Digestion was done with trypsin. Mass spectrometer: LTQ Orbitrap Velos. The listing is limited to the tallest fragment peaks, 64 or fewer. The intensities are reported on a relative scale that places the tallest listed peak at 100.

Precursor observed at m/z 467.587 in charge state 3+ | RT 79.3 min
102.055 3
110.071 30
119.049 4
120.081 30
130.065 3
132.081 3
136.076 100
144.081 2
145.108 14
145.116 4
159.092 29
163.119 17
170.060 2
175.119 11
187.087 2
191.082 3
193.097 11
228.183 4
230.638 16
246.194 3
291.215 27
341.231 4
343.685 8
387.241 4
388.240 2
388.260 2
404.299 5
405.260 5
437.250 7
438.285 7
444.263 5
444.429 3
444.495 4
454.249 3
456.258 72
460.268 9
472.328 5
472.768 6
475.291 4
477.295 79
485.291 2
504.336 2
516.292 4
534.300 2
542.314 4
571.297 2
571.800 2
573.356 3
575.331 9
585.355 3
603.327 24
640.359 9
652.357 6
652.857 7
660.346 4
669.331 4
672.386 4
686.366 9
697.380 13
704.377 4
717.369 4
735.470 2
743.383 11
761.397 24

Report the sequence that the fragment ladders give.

For the precursor at m/z 467.587 in charge state 3+, the neutral mass is 1399.739 Da.

y ladder as read from the C-terminus, with water plus a proton (19.018) as the base:
y1 291.215: +272.197 = K(+144.10)
y2 477.295: +186.080 = W
y3 640.359: +163.064 = Y
y4 697.380: +57.021 = G
Taking the last y ion from MH+ leaves 703.37 = a stretch that the mass alone does not identify

The b series is read from the N-terminus and starts from a proton (1.007):
b2 341.231: +340.224 = maybe P + V, after taking off the terminal +144.10; order not shown
b3 456.258: +115.027 = D
b4 603.327: +147.069 = F
b5 704.377: +101.050 = T
b6 761.397: +57.020 = G
Subtract the last b ion from the whole peptide (MH+, less water): 621.34 = a stretch that the mass alone does not identify

That gives [340.224]DFTGYWK[+144.1021]; these steps do not settle the rest.

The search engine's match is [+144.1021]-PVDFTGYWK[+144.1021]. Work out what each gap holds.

[+144.1021]-PV accounts for the 340.224 gap (calc. 340.223).
The peptide's calculated mass is 1399.738 Da.

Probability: 99%
Peak assignments:
291.22 → y1
477.30 → y2
640.36 → y3
697.38 → y4
341.23 → b2
456.26 → b3
603.33 → b4
704.38 → b5
761.40 → b6
460.27 → y2-NH3
230.64 → y2-NH3²⁺
571.30 → y8-H2O²⁺
686.37 → b5-H2O
743.38 → b6-H2O
575.33 → a4
120.08 → imm(F)
136.08 → imm(Y)
159.09 → imm(W)
145.11 → cleaved tag
571.80 → y8-H2O²⁺ isotope